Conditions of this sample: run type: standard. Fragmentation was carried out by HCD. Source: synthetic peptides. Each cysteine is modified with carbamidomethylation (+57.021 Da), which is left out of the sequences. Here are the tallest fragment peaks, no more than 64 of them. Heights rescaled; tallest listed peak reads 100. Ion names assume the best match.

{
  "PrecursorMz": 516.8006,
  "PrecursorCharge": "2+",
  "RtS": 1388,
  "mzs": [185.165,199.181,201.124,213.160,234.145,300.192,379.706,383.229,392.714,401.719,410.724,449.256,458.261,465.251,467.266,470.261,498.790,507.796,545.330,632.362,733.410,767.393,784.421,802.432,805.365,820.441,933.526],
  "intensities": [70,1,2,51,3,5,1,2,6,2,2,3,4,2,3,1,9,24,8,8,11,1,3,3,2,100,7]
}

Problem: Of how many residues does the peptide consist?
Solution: 10 residues.

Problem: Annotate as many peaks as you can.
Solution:
- 234.145: y2
- 545.330: y5
- 632.362: y6
- 733.410: y7
- 820.441: y8
- 410.724: y8²⁺
- 933.526: y9
- 467.266: y9²⁺
- 213.160: b2
- 300.192: b3
- 802.432: y8-H2O
- 401.719: y8-H2O²⁺
- 458.261: y9-H2O²⁺
- 383.229: b4-H2O
- 470.261: b5-H2O
- 185.165: a2
- 507.796: p-H2O²⁺
- 201.124: internal LS

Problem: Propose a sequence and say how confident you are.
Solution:
  VLSTSPTISK | confident, 99%

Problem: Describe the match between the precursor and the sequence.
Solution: That is an error of +0.4 ppm, since the calculated m/z is 516.8004.

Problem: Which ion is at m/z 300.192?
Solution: The m/z 300.192 peak is b3, meaning the first 3 residues (VLS), charge 1+.